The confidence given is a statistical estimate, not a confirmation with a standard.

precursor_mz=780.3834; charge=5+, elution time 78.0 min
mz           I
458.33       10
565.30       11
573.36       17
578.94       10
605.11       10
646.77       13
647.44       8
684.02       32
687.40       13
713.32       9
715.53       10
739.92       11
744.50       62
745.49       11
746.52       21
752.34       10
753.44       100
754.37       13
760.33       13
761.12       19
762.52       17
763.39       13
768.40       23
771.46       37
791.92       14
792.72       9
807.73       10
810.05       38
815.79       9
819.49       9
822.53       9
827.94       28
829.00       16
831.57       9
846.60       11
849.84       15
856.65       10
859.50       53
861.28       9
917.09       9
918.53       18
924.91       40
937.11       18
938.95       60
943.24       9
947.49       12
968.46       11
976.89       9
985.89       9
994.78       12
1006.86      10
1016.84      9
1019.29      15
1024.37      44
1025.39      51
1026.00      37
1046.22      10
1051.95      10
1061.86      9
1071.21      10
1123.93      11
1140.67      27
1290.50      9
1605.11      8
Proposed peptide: VSSIEQAIDEGYNVIVMPGYAFAEAVVETAGDNPDVK [90%]
Mods: none
Formula: C172H265N41O60S
Calculated monoisotopic mass: 3896.8666 Da
Cleavages seen: 10 of 36
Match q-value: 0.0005
From protein: Basic membrane protein A (SAMN02745229_00491, A0A1M5T516)
Residues: 124-160
Taxon: Butyrivibrio fibrisolvens
Fragment ions: {"753.44": "b14++", "744.50": "y7", "859.50": "b16++", "1025.39": "y20++", "924.91": "b17++", "810.05": "b15++", "1140.67": "y22++", "687.40": "y6", "745.49": "y7 isotope", "715.53": "b7", "458.33": "y4", "831.57": "y16++", "976.89": "y19++"}

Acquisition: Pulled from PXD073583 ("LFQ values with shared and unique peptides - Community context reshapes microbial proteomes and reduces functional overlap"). Conditions of this sample: medium: YCFA medium. The protease here was trypsin. The spectra were recorded with CID fragmentation. Expect fragment mass errors of up to 0.5 m/z.